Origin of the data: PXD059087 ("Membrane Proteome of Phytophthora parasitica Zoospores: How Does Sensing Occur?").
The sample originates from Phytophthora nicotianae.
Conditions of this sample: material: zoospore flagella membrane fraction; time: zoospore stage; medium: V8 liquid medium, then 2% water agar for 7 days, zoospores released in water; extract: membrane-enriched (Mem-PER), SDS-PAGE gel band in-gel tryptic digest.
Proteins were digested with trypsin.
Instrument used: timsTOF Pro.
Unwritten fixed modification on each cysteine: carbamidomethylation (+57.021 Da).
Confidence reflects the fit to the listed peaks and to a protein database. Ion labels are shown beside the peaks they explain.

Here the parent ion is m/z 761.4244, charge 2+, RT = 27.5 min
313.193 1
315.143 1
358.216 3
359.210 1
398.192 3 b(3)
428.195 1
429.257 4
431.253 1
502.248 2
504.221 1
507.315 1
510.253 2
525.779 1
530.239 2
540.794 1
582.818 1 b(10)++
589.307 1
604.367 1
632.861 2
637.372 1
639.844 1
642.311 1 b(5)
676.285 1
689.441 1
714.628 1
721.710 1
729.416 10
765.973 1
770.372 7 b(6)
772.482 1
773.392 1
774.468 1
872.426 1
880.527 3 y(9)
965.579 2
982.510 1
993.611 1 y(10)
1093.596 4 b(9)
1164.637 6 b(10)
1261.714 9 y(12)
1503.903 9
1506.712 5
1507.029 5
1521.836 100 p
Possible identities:
1. M[Oxidation]LHMIQPLLAPGGK (prob. 98%)
Calculated monoisotopic mass: 1520.8207 Da; Mass error: +8.9 ppm; Share of listed intensity explained: 66%; From protein: Isoamyl acetate-hydrolyzing esterase 1 (AM587_10006427, W2MNL8); Organism: Phytophthora nicotianae; Observed mass: 1520.834 Da; Residues whose order the peaks leave open: M1-L2, P7-L9, P11-K14